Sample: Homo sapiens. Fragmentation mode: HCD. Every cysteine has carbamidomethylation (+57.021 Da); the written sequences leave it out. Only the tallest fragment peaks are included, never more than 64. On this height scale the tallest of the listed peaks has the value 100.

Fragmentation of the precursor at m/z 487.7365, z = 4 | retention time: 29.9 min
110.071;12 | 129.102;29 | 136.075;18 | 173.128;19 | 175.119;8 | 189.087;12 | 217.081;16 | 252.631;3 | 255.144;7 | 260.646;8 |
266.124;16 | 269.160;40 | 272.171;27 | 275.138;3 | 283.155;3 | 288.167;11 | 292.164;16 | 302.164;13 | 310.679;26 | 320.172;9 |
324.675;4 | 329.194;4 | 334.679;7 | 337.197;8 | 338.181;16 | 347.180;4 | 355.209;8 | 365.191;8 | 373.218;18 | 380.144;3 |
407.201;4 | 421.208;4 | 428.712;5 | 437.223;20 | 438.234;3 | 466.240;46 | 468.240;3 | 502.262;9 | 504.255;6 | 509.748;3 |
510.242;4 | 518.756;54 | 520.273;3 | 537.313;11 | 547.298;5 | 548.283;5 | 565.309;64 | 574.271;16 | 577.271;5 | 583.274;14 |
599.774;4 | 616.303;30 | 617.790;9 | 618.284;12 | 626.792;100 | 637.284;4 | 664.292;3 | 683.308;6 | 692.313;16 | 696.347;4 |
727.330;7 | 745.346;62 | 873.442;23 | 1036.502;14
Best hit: SIHQVMSEYKENETPR (0.99)
Modifications: none
Monoisotopic mass: 1946.9156 Da
Precursor mass error: +0.7 ppm
Matched intensity: 79%
Cleavages seen: 13 of 15
Species: Homo sapiens
Observed mass: 1946.917 Da
Peaks accounted for: Imm-H (110.071), Imm-Y (136.075), a2 (173.128), y1 (175.119), int SE-28 (189.087), int SE (217.081), y2-17 (255.144), int HQ (266.124), y2 (272.171), b5^2+ (283.155), int YK (292.164), b3-18 (320.172), b3 (338.181), y3-18 (355.209), int HQV (365.191), y3 (373.218), int SEY (380.144), int EYK (421.208), y7-17^2+ (428.712), y7^2+ (437.223), b4 (466.240), y4 (502.262), y8-18^2+ (509.748), y8-17^2+ (510.242), y8^2+ (518.756), a5 (537.313), b5-18 (547.298), b5-17 (548.283), b5 (565.309), y9-18^2+ (574.271), y9^2+ (583.274), y5 (616.303), y10-18^2+ (617.790), y10-17^2+ (618.284), y10^2+ (626.792), y11-18^2+ (683.308), y11^2+ (692.313), b6 (696.347), y6-18 (727.330), y6 (745.346), y7 (873.442), y8 (1036.502)